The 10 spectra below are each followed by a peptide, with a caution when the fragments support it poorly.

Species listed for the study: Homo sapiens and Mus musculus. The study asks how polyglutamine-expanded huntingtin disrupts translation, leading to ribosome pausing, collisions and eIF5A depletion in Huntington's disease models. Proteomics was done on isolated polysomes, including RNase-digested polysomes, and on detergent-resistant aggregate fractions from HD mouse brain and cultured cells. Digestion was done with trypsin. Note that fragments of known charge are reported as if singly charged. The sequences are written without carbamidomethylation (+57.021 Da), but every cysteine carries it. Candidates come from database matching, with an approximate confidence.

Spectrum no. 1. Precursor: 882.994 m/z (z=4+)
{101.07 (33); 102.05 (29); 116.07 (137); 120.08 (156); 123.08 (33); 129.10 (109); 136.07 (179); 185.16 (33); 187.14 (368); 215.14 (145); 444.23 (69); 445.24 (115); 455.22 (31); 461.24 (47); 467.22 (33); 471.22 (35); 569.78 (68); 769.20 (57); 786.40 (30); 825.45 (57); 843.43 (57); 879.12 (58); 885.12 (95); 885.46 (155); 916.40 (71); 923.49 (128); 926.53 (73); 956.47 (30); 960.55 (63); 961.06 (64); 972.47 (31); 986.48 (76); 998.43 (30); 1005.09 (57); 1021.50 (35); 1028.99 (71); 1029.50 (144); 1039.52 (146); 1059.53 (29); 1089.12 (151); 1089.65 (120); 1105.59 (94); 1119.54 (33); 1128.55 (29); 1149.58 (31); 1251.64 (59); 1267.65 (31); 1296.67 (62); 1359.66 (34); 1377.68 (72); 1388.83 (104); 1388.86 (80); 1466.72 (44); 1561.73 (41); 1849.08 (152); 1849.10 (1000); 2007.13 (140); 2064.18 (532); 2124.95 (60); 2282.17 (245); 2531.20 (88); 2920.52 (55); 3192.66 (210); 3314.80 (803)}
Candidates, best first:
1. TIPYSDKLFGMVLGSAPYTVPLPKKPVQSGPLK, 60%
Measured neutral mass: 3527.947 Da
Fragment matches: imm Q = 101.07; imm F = 120.08; y1-18 = 129.10; imm Y = 136.07; a2 = 187.14; b2 = 215.14; internal IPYS = 461.24; y21^2 = 1089.12; y13 = 1388.86; y17 = 1849.10; y19 = 2007.13; y20 = 2064.18; y31 = 3314.80

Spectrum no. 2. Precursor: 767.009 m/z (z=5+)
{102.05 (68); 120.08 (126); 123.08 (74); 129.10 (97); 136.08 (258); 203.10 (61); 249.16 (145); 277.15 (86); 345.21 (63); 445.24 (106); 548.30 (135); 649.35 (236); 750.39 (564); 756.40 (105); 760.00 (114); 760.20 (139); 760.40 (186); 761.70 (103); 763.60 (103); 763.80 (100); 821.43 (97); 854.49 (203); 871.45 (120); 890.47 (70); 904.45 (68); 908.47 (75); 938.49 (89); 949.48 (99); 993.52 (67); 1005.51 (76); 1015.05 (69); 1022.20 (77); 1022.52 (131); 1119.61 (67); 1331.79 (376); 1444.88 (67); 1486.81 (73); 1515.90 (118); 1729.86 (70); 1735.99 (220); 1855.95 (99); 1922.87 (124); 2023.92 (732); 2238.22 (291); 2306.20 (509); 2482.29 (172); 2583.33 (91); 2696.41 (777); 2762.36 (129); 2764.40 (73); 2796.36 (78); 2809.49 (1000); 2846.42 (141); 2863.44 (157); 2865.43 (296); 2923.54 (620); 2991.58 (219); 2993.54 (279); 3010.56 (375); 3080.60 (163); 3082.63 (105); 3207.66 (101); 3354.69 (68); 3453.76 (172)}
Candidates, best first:
1. ALEKGLEILTDMSRPVQLSDRETLLNSATTSLNSK, 90%
Theoretical neutral mass: 3830.0095 Da | Measured neutral mass: 3830.009 Da
Fragment matches: imm E = 102.05; y1-18 = 129.10; internal TT = 203.10; y5 = 548.30; y6 = 649.35; y7 = 750.39; p-17^5 = 763.60; p-17^5 iso1 = 763.80; y8 = 821.43; b8 = 854.49; y9 = 908.47; b22 = 2482.29; b23 = 2583.33; b24 = 2696.41; b25 = 2809.49; y26-18 = 2846.42; b26 = 2923.54; b27-17 = 2993.54; b27 = 3010.56

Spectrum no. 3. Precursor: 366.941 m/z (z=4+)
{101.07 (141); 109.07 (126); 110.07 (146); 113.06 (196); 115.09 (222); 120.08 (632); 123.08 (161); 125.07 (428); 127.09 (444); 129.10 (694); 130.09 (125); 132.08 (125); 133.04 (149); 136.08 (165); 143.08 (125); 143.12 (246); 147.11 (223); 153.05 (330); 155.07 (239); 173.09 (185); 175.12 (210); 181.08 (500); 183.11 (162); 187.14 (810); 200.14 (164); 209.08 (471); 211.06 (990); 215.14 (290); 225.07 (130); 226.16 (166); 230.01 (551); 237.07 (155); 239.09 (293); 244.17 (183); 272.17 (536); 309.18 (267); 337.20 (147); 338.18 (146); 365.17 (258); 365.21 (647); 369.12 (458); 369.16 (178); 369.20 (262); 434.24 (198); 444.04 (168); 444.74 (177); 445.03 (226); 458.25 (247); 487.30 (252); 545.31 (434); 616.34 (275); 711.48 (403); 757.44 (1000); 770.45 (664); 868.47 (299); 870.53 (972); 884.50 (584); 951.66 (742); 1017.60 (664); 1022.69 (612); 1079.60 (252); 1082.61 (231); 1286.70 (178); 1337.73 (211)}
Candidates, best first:
1. CESAFLSKRNPR, 90%
Theoretical neutral mass: 1463.7303 Da | Measured neutral mass: 1463.735 Da
Fragment matches: imm F = 120.08; a1 = 133.04; y1 = 175.12; y2 = 272.17; y6 = 757.44; y7 = 870.53; y8 = 1017.60; y11-18 = 1286.70

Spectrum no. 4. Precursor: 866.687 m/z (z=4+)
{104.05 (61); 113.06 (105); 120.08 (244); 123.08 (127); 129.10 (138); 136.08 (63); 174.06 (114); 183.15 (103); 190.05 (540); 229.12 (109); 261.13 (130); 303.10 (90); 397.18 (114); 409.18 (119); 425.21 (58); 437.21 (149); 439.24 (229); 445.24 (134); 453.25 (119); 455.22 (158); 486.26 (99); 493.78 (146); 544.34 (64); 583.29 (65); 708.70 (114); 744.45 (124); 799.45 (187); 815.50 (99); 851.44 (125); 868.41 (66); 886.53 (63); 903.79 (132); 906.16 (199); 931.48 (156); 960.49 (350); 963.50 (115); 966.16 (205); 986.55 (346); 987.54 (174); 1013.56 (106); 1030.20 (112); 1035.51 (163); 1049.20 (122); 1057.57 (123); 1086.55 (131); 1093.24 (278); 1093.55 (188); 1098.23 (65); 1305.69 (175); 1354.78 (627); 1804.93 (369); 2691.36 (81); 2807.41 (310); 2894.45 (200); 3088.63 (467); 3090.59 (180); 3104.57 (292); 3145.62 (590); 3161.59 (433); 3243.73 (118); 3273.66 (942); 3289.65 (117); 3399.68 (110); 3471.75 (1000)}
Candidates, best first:
1. (ac)-MEGPLSVFGDRSTGEAVRSQNVM(ox)AAASIANIVK, 90%
Theoretical neutral mass: 3462.7235 Da | Measured neutral mass: 3462.719 Da
Fragment matches: imm M = 104.05; imm F = 120.08; y1-18 = 129.10; b1 = 174.06; b2 = 303.10; y5 = 544.34; y7 = 744.45; y8 = 815.50; y9 = 886.53; y26-17 = 2691.36; y27 = 2807.41; y28 = 2894.45; y30 = 3104.57; y31 = 3161.59; y32-17 = 3273.66

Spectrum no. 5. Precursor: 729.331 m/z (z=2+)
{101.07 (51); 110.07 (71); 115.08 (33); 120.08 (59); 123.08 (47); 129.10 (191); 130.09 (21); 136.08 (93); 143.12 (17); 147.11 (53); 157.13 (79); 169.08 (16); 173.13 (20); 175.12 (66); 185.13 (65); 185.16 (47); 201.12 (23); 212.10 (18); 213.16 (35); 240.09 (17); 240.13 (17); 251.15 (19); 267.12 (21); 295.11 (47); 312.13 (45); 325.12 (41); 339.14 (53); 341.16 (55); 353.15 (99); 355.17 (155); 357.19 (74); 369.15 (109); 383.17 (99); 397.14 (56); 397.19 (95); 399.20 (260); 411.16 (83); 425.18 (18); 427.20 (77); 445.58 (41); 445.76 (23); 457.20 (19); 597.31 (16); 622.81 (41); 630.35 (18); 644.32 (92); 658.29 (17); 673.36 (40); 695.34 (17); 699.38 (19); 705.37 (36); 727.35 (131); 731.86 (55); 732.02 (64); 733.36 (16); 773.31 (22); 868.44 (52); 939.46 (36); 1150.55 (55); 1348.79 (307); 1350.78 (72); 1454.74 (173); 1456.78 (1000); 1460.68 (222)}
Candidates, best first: not identified
Measured neutral mass: 1456.647 Da

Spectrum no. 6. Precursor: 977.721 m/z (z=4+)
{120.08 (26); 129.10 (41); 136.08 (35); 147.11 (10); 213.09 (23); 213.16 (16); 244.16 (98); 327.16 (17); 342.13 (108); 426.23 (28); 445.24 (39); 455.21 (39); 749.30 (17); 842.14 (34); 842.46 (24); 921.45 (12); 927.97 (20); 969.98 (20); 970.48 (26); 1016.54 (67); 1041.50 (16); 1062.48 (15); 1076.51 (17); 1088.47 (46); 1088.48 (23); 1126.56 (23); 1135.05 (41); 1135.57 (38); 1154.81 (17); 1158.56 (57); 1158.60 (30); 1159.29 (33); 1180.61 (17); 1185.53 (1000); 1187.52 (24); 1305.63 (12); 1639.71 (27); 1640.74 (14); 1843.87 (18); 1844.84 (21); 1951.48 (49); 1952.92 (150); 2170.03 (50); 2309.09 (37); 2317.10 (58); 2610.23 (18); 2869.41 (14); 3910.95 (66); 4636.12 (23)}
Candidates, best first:
1. MIKLGLGIDEDEVTAEEPSAAVPDEIPPLEGDEDASR, 60%
Measured neutral mass: 3906.855 Da
Fragment matches: internal PD = 213.09; internal PSAA = 327.16; internal PDE = 342.13; internal PSAAV = 426.23; y7 = 749.30; b20-17^2 = 1041.50; b21-18^2 = 1076.51; y10 = 1088.48; b22-17^2 = 1126.56; b22^2 = 1135.05; y11 = 1185.53; b25^2 = 1305.63; y15 = 1639.71; b17 = 1843.87; b21 = 2170.03; b25 = 2610.23

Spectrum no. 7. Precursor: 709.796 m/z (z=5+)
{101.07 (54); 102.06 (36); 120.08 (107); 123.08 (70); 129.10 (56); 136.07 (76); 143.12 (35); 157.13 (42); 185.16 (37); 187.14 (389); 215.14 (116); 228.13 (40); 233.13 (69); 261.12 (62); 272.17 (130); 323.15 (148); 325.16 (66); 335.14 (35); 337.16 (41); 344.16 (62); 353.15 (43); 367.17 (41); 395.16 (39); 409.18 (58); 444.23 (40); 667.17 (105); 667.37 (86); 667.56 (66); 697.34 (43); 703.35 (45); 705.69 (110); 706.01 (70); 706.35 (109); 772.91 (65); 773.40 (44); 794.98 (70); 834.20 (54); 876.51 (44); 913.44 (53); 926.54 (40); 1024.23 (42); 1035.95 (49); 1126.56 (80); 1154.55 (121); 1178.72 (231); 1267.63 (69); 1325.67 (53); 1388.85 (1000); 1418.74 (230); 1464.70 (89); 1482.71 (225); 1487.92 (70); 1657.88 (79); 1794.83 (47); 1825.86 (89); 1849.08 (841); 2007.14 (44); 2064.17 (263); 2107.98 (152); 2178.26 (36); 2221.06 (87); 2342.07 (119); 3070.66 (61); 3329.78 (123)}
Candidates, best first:
1. TIPYSDKLFGM(ox)VLGSAPYTVPLPKKPVQSGPLK, 90%
Theoretical neutral mass: 3543.9415 Da | Measured neutral mass: 3543.944 Da
Fragment matches: imm Q = 101.07; imm F = 120.08; y1-18 = 129.10; imm Y = 136.07; a2 = 187.14; b2 = 215.14; internal VQ = 228.13; internal PY-28 = 233.13; internal PY = 261.12; y15^2 = 794.98; y29^3 = 1024.23; y11 = 1178.72; y13 = 1388.85; y14 = 1487.92; y17 = 1849.08; y19 = 2007.14; y20 = 2064.17; y29 = 3070.66

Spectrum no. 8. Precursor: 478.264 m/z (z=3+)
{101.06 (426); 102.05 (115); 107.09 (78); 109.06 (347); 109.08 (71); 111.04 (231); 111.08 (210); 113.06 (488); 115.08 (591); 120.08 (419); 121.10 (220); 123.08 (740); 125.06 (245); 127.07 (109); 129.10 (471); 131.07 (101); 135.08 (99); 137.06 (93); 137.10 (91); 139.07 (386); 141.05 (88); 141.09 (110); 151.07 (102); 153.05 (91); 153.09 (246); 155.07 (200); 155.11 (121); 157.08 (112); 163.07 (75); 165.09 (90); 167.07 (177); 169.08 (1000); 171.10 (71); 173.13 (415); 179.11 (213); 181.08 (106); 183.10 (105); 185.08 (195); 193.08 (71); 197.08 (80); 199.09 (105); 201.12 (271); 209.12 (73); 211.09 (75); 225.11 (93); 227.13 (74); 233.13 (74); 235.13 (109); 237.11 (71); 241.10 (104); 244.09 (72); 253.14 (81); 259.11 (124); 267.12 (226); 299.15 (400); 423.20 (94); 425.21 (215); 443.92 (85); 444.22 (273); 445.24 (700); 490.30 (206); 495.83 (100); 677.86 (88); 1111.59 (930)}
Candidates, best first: unidentified
Measured neutral mass: 1431.770 Da

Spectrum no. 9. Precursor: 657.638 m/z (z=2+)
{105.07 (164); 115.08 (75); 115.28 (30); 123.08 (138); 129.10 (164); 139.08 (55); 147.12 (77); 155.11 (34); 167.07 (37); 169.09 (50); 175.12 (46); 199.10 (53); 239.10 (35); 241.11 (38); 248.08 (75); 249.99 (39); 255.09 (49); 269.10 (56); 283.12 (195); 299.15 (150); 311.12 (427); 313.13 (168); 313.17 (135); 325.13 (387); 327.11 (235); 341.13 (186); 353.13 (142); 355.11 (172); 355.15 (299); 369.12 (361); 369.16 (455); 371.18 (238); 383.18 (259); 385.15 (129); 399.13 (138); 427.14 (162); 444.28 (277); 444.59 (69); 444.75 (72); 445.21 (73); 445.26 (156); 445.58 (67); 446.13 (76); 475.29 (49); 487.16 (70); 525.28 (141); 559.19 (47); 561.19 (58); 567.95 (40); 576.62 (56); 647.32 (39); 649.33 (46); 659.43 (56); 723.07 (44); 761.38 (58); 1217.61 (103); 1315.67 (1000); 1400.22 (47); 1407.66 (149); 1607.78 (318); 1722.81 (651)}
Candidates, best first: no confident match
Measured neutral mass: 1313.261 Da

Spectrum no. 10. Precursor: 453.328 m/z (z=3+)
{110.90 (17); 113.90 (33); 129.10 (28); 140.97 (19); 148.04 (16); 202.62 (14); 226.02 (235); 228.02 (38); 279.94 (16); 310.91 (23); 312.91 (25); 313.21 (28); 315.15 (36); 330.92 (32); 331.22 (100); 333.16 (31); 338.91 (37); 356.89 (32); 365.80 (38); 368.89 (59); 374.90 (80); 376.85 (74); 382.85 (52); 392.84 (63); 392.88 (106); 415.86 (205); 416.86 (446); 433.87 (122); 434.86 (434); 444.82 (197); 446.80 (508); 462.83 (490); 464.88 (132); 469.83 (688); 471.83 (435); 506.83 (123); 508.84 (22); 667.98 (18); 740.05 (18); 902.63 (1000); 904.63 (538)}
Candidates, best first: no reliable match
Measured neutral mass: 1356.962 Da